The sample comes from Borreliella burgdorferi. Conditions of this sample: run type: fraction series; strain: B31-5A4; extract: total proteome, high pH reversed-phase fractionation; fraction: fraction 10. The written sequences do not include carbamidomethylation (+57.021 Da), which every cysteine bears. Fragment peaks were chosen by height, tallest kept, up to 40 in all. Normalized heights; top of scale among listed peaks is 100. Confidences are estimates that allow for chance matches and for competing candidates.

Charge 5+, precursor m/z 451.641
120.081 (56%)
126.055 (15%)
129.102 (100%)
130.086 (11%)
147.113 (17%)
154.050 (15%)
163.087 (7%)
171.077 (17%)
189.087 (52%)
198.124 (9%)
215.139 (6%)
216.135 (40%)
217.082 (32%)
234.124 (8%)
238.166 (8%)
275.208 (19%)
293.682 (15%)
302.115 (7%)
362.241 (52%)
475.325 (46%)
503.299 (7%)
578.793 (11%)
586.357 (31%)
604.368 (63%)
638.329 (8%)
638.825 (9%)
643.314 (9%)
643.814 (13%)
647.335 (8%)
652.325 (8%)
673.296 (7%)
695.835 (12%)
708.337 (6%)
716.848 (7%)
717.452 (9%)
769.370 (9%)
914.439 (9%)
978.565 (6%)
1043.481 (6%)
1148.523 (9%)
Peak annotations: -
Candidate sequences: none found
Precursor neutral mass: 2253.169 Da